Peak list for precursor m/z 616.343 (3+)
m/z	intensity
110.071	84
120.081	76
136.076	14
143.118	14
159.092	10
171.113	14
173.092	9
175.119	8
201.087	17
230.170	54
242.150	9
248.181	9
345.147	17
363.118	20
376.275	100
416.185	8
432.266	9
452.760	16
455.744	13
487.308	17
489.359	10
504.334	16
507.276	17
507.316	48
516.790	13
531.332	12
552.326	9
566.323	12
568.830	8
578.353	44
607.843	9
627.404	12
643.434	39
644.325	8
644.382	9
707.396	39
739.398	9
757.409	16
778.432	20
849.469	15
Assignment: VAGSVTELIQAAEAMK(tmt) [99%]
Mods: a TMT 6/10/11-plex tag on K16 | Formula: C77[13C]4H140N19[15N]O26S | Theoretical neutral mass: 1846.0073 Da | Intensity explained: 43% | Backbone bonds with an ion: 9 of 15 | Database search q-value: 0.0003 | From protein: Talin-1 (Tln1, P26039) | Protein positions: 2276-2291 | Residues whose order the peaks leave open: V1-A2, G3-E7, I9-Q10
Peak assignments: a2 (143.118); b2 (171.113); intact tag (230.170); y1 (376.275); y2 (507.316); y3 (578.353); b7 (644.325); y4 (707.396); b8-H2O (739.398); b8 (757.409); y5 (778.432); y6 (849.469)

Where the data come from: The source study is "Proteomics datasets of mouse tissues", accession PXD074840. The sample comes from Mus musculus. Experimental condition: strain: C57BL/6N; sex: male and female mixed in TMT set. The protease here was trypsin. MS/MS on Orbitrap Exploris 240, fragmentation by HCD.